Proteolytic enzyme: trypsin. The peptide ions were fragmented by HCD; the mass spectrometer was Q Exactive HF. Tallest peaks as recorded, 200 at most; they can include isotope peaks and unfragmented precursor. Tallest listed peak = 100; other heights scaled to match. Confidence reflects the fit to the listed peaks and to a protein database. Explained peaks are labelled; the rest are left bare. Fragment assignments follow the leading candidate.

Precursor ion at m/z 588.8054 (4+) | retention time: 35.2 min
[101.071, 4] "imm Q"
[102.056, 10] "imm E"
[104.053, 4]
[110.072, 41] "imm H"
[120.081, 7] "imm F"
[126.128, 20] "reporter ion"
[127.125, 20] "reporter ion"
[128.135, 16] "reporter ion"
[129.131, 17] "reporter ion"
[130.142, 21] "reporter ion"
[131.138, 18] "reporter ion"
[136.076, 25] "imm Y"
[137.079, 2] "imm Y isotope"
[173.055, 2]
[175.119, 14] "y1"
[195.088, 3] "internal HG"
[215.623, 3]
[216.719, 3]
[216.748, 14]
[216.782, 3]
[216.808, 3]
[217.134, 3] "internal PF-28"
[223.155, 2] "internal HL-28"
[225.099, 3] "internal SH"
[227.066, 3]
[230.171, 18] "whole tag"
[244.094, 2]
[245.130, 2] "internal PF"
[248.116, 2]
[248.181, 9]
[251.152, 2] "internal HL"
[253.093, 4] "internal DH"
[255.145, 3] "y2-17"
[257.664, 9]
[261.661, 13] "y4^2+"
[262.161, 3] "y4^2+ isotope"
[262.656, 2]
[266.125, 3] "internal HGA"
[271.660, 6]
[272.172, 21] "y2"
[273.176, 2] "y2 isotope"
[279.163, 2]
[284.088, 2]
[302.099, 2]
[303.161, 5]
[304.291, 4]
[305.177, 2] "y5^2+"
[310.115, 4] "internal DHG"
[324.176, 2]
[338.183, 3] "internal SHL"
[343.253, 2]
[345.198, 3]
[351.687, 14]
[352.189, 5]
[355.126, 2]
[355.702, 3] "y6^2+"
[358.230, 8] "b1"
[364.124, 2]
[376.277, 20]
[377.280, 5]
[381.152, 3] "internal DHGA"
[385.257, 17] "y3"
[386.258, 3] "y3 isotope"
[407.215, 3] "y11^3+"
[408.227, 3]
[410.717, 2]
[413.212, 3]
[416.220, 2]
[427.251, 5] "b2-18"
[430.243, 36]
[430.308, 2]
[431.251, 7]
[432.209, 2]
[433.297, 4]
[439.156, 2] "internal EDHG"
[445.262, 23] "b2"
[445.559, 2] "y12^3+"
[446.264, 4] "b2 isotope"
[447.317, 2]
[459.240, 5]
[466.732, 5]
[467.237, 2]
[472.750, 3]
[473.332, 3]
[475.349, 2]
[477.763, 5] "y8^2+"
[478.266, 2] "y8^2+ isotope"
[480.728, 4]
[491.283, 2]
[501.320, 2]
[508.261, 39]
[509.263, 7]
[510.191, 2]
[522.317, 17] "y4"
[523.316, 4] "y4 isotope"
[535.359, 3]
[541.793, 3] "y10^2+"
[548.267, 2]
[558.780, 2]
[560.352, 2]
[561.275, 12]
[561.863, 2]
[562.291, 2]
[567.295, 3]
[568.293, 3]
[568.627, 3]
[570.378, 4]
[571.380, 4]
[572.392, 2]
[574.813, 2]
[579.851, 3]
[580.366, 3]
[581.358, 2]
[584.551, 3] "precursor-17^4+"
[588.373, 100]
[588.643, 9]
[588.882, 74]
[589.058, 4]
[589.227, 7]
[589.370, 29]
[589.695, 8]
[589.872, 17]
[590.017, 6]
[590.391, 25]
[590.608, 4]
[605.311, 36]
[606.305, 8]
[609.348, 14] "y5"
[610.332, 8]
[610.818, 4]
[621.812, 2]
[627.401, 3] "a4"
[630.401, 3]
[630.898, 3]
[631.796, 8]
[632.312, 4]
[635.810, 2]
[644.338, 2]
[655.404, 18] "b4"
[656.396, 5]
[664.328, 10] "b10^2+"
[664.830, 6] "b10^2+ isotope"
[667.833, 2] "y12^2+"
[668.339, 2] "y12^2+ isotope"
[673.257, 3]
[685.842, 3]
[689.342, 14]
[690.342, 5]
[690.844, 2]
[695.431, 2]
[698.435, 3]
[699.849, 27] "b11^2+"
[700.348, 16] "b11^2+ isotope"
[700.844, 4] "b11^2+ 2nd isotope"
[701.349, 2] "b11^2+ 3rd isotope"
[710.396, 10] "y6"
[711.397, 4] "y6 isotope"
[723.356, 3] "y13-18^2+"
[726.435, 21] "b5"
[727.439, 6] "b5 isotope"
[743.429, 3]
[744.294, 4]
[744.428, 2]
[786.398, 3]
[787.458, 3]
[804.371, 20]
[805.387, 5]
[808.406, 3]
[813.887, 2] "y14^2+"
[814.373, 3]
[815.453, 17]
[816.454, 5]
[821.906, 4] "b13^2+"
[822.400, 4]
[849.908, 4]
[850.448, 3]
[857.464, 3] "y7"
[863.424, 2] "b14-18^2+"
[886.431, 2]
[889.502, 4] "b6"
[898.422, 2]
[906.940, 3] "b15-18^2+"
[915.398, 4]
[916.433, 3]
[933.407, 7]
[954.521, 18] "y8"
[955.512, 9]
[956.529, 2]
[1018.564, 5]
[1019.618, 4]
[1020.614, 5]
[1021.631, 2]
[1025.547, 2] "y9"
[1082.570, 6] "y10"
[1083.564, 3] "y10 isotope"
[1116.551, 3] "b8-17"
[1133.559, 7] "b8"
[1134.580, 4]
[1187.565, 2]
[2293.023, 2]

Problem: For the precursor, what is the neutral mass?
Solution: By the relation M = (m/z − 1.00728) × 4, M is 2351.192 Da.

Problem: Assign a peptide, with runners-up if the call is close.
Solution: [TMT6plex]-QSPLAYEDHGAPFTSHLPR
Probability: 99%